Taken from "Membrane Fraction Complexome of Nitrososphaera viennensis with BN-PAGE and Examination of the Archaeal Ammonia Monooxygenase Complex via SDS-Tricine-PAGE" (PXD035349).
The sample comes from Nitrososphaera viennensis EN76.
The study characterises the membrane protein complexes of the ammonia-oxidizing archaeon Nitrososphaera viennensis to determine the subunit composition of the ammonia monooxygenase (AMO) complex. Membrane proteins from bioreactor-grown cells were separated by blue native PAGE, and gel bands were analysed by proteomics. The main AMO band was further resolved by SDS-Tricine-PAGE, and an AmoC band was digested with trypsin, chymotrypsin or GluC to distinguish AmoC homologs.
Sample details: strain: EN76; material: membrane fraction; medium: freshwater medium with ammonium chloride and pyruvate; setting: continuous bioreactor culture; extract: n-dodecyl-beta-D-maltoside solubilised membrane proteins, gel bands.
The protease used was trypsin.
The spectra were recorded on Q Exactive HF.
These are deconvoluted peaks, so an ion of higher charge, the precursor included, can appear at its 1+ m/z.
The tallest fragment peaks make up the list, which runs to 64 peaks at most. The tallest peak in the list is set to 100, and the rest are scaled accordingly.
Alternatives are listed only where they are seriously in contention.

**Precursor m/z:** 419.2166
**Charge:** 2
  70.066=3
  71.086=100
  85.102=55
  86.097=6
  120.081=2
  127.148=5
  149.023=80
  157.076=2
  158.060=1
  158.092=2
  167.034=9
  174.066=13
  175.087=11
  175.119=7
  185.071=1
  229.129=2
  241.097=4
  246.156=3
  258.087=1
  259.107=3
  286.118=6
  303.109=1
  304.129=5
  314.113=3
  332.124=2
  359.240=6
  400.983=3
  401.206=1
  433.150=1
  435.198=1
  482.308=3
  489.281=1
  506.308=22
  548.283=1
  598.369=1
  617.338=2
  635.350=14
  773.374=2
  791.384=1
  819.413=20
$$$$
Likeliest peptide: no peptide assigned